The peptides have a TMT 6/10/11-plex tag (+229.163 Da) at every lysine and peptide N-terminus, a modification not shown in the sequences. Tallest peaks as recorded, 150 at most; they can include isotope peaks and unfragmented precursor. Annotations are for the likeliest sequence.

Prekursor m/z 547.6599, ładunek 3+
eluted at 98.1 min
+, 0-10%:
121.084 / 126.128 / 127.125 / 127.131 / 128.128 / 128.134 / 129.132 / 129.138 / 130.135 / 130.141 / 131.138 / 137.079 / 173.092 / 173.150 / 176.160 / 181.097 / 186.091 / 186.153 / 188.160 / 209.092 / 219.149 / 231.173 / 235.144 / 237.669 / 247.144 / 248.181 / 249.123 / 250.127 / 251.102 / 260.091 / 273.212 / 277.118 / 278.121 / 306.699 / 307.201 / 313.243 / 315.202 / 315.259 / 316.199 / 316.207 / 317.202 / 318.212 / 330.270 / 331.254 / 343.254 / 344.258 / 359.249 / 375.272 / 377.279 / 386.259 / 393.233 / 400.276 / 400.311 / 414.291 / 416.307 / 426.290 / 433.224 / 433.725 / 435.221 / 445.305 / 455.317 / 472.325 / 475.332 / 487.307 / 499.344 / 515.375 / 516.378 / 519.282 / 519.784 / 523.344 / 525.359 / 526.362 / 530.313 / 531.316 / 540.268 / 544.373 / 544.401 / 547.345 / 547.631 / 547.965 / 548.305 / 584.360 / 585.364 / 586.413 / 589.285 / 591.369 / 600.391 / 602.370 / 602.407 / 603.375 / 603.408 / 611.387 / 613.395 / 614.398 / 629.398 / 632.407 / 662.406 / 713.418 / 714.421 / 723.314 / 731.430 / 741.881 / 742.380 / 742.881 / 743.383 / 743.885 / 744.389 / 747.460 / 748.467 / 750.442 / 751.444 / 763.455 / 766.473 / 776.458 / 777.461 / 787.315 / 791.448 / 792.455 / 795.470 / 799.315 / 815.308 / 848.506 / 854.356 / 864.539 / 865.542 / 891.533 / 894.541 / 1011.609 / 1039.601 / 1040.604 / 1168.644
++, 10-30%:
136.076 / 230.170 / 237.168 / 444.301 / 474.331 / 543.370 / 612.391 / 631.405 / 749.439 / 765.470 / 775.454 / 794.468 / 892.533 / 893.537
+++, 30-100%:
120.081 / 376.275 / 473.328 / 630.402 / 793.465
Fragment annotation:
376.275  y1 +K
473.328  y2 +P
237.168  y2 2+
602.370  y3 +E
749.439  y4 +F
848.506  y5 +V
343.254  b1 +I
444.301  b2 +T
543.370  b3 +V
630.402  b4 +S
793.465  b5 +Y
892.533  b6 +V
1039.601  b7 +F
1168.644  b8 +E
359.249  y1-NH3
455.317  y2-H2O
584.360  y3-H2O
731.430  y4-H2O
426.290  b2-H2O
525.359  b3-H2O
612.391  b4-H2O
775.454  b5-H2O
315.259  a1
416.307  a2
515.375  a3
602.407  a4
765.470  a5
864.539  a6
1011.609  a7
219.149  int VF-CO
247.144  int VF
249.123  int FE-CO
251.102  int SY
277.118  int FE
120.081  F immonium
136.076  Y immonium
230.170  intact tag
126.128  tag reporter
127.125  tag reporter
127.131  tag reporter
128.128  tag reporter
128.134  tag reporter
129.132  tag reporter
129.138  tag reporter
130.135  tag reporter
130.141  tag reporter
131.138  tag reporter
121.084  F immonium 13C
137.079  Y immonium 13C
231.173  intact tag 13C
237.669  y2 2+ 13C
250.127  int FE-CO 13C
278.121  int FE 13C
344.258  b1 13C
377.279  y1 13C
445.305  b2 13C
474.331  y2 13C
475.332  y2 13C2
516.378  a3 13C
526.362  b3-H2O 13C
544.373  b3 13C
585.364  y3-H2O 13C
603.375  y3 13C
603.408  a4 13C
613.395  b4-H2O 13C
614.398  b4-H2O 13C2
631.405  b4 13C
632.407  b4 13C2
750.442  y4 13C
751.444  y4 13C2
766.473  a5 13C
776.458  b5-H2O 13C
777.461  b5-H2O 13C2
794.468  b5 13C
795.470  b5 13C2
865.542  a6 13C
893.537  b6 13C
894.541  b6 13C2
1040.604  b7 13C
Best match: ITVSYVFEPK
Posterior probability: 99%
Mods: only the fixed ones | Monoisotopic mass: 1639.9591 Da | Precursor mass error: -0.7 ppm | Explained intensity: 90% | Backbone bonds with an ion: 9 of 9 | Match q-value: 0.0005 | Protein match: RNA helicase (Dmel\CG7878, Q7K4L8) | Precursor neutral mass: 1639.958 Da

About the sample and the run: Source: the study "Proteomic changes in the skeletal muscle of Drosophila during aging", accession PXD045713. The sample was taken from Drosophila melanogaster. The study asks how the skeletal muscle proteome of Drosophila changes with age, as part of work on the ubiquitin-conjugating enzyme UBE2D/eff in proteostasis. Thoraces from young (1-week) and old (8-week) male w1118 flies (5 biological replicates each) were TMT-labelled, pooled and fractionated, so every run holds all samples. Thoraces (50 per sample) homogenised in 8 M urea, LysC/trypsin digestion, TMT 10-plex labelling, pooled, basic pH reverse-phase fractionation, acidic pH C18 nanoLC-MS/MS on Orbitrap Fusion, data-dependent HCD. Experimental condition: run type: fraction series; strain: w1118; material: thorax (skeletal muscle), male; mixed conditions: age 1 week and 8 weeks; fraction: 8. The protease here was trypsin. Fragment spectra were generated by HCD and measured on Orbitrap Fusion.